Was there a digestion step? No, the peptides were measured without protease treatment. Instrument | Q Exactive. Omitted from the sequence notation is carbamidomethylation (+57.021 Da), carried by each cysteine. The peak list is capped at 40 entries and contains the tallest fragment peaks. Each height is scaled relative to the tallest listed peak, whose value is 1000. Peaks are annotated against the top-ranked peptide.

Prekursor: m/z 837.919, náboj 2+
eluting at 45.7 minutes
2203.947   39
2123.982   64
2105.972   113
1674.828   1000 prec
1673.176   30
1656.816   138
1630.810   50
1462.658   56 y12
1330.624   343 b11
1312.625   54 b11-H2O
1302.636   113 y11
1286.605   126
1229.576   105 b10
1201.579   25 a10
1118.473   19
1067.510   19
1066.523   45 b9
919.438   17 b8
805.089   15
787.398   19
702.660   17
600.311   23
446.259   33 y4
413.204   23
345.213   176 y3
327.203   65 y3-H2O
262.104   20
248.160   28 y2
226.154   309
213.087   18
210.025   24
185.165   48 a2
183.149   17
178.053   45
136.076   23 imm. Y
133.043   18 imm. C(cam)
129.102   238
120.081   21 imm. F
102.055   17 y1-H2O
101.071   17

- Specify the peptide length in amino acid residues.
  14 residues.

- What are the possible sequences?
  1) LVCGERGFFYTPKT [99%]

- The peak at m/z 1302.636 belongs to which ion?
  What appears at m/z 1302.636 is y11, namely the last 11 residues (GERGFFYTPKT), charge 1+.

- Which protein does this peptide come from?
  Insulin, isoform 2 (INS-IGF2, F8WCM5, Homo sapiens), residues 41 to 54; it is shared, with other genes numbering 1.

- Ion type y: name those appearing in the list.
  y2, y3, y4, y11 and y12.